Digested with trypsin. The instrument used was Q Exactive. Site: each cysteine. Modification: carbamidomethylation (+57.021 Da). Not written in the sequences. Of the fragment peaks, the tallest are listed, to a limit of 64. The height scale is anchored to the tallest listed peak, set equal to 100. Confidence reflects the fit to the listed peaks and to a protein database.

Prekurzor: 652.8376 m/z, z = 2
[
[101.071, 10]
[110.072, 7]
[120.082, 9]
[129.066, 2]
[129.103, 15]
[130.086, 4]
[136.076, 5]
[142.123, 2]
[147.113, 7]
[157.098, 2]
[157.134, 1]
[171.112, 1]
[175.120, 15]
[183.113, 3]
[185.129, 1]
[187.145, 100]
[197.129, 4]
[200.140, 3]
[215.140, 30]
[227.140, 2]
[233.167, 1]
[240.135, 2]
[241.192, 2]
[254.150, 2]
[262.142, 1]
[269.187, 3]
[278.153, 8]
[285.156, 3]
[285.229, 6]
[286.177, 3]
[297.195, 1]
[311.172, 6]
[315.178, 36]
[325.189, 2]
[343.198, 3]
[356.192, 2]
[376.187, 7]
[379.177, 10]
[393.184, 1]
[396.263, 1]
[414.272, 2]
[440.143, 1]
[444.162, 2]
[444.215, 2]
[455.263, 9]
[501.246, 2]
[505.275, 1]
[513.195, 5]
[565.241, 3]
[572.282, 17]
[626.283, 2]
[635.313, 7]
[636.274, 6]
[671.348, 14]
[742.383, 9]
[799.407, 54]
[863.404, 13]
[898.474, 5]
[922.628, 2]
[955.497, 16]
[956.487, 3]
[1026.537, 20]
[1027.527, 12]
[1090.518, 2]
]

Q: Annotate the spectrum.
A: 187.145: a2, 799.407: y9-CH4SO, 315.178: y3-CH4SO, 215.140: b2, 1026.537: y12-CH4SO, 572.282: y6-CH4SO, 955.497: y11-CH4SO, 175.120: y1, 671.348: y7-CH4SO, 863.404: y9, 379.177: y3, 742.383: y8-CH4SO, 636.274: y6, 898.474: y10-CH4SO, 197.129: b2-H2O, 565.241: y5, 343.198: b4, 285.156: int AGVG, 286.177: b3, 501.246: y11-H2O 2+, 325.189: b4-H2O

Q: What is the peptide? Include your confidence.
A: TIAGVGAVAADGM(+15.99)R - 99%

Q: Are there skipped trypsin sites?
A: None.

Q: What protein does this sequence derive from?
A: UPF0597 protein HMPREF9195_02031 (HMPREF9195_02031, A0AA87TFR5, Treponema medium), residues 404 to 417.

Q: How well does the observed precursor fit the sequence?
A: The calculated value is m/z 652.8350, and the resulting error is +4.0 ppm.

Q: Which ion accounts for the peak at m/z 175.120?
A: m/z 175.120, ion y1, the last residue (R), charge 1+.